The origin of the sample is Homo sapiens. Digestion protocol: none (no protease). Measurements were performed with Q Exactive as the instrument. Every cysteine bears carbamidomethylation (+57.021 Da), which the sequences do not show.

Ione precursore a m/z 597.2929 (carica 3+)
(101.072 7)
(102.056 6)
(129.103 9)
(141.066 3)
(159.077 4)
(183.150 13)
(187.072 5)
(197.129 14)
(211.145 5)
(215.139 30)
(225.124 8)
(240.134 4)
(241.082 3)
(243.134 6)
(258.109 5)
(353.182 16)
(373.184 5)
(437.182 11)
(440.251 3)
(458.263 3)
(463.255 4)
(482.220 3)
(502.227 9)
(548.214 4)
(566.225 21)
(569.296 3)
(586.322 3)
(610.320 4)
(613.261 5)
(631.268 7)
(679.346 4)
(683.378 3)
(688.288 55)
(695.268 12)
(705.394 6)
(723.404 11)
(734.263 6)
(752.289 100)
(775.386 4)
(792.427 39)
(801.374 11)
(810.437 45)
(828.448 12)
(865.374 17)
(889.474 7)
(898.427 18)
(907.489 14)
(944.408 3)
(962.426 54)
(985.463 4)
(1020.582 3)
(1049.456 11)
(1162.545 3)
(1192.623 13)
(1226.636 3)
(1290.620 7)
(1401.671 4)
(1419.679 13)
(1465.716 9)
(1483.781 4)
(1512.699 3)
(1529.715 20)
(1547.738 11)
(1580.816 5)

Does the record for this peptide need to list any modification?
Yes, as follows: oxidation on M13.

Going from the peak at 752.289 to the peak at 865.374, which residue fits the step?
They sit 113.085 apart, and that matches leucine or isoleucine (L/I) (residue mass 113.084).

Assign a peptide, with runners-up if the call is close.
  ELQEKLSPLGEEM(ox)RD, almost certain, 99%

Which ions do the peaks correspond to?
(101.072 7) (Imm-Q)
(102.056 6) (a1)
(129.103 9) (?)
(141.066 3) (?)
(159.077 4) (int GE-CO)
(183.150 13) (int PL-CO)
(187.072 5) (int GE)
(197.129 14) (?)
(211.145 5) (int PL)
(215.139 30) (a2)
(225.124 8) (b2-H2O)
(240.134 4) (?)
(241.082 3) (?)
(243.134 6) (b2)
(258.109 5) (int QE)
(353.182 16) (b3-H2O)
(373.184 5) (y3-CH4SO)
(437.182 11) (y3)
(440.251 3) (?)
(458.263 3) (int EKLS)
(463.255 4) (b8++)
(482.220 3) (?)
(502.227 9) (y4-CH4SO)
(548.214 4) (y4-H2O)
(566.225 21) (y4)
(569.296 3) (?)
(586.322 3) (?)
(610.320 4) (b5-H2O)
(613.261 5) (?)
(631.268 7) (y5-CH4SO)
(679.346 4) (?)
(683.378 3) (?)
(688.288 55) (y6-CH4SO)
(695.268 12) (y5)
(705.394 6) (?)
(723.404 11) (b6-H2O)
(734.263 6) (?)
(752.289 100) (y6)
(775.386 4) (?)
(792.427 39) (?)
(801.374 11) (y7-CH4SO)
(810.437 45) (b7-H2O)
(828.448 12) (b7)
(865.374 17) (y7)
(889.474 7) (?)
(898.427 18) (y8-CH4SO)
(907.489 14) (b8-H2O)
(944.408 3) (y8-H2O)
(962.426 54) (y8)
(985.463 4) (y9-CH4SO)
(1020.582 3) (b9-H2O)
(1049.456 11) (y9)
(1162.545 3) (y10)
(1192.623 13) (?)
(1226.636 3) (y11-CH4SO)
(1290.620 7) (?)
(1401.671 4) (y12-H2O)
(1419.679 13) (y12)
(1465.716 9) (?)
(1483.781 4) (?)
(1512.699 3) (?)
(1529.715 20) (?)
(1547.738 11) (y13)
(1580.816 5) (?)

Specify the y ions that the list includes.
y3, y4, y5, y6, y7, y8, y9, y10, y12 and y13.

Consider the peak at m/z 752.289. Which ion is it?
The peak at m/z 752.289 is y6: the last 6 residues (GEEMRD), charge 1+.